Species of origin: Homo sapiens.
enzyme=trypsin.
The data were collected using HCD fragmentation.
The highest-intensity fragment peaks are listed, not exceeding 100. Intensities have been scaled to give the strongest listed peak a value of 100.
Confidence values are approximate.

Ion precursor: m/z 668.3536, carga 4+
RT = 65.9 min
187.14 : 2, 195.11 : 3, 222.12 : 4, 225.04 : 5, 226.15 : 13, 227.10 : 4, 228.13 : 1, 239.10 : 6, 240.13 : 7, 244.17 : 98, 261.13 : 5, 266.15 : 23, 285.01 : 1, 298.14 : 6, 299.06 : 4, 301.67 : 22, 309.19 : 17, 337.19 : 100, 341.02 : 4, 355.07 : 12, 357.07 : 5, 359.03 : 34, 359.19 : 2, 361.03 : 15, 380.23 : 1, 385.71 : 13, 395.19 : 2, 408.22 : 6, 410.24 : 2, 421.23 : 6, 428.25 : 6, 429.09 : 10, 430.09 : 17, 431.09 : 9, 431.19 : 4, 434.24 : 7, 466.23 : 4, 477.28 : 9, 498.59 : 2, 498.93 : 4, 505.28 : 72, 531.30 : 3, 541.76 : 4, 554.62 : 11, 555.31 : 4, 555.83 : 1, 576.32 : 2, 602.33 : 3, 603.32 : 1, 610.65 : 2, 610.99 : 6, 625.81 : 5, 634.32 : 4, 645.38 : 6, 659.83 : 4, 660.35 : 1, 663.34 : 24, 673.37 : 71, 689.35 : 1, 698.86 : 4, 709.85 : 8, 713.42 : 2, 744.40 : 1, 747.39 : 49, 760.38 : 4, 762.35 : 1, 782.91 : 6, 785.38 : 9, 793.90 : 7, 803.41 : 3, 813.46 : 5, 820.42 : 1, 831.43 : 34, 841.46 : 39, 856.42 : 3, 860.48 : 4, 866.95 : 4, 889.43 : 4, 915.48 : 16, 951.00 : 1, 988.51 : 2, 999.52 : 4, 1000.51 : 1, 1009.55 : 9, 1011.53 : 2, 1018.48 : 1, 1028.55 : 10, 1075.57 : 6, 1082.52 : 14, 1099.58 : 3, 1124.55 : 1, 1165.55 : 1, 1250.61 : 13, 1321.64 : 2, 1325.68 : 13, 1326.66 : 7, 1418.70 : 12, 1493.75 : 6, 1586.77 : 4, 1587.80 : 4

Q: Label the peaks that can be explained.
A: y2 +PK (244.17), y3 +D (359.19), y9 (1028.55), y10 +A (1099.58), y12 +PE (1325.68), y12^2 (663.34), y13^2 +A (698.86), y14^2 +P (747.39), y14^3 (498.59), y15^2 +A (782.91), y16^2 +P (831.43), y16^3 (554.62), y17^2 +A (866.95), y18^2 +P (915.48), y18^3 (610.65), y20^2 +PA (999.52), b3 +PAP (266.15), b4 +A (337.19), b5 +P (434.24), b6 +A (505.28), b7 +P (602.33), b8 +A (673.37), b10 +PA (841.46), b12 +PA (1009.55), y2-H2O (226.15), y7-H2O (785.38), a4 (309.19), a6 (477.28), a8 (645.38), a10 (813.46), PE internal (227.10), APA internal (240.13), APE internal (298.14), PAPE internal (395.19), PAFD internal (431.19), PAPEA internal (466.23)

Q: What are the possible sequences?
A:
1. PAPAPAPAPAPAPAPAPEAPKEPAFDPK, firm, 99%

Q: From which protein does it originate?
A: Myosin light chain 4 (MYL4, P12829), residues 15 to 42.